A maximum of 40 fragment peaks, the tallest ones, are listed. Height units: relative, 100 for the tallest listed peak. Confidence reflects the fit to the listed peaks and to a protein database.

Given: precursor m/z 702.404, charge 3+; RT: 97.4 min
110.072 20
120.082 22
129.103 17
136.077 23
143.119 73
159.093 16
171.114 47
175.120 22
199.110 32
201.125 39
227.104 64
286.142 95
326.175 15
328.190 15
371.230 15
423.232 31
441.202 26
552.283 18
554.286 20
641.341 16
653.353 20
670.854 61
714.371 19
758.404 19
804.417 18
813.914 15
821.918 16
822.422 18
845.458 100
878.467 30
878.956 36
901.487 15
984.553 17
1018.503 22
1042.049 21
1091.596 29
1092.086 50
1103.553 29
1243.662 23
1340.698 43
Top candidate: QYKQPILIYIPPYAELR, low
Peak identities: 136.077 [Imm-Y]; 175.120 [y1]; 326.175 [y5^2+]; 423.232 [y7^2+]; 845.458 [y7]

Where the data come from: The analysed material came from Homo sapiens. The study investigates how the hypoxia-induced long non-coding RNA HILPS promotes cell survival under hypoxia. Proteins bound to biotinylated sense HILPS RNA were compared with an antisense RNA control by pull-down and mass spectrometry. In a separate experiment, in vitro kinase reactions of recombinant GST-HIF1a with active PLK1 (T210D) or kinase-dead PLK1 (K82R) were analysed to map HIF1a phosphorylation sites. The enzyme used for digestion was trypsin. Fragmentation was carried out by HCD, with Q Exactive as the instrument.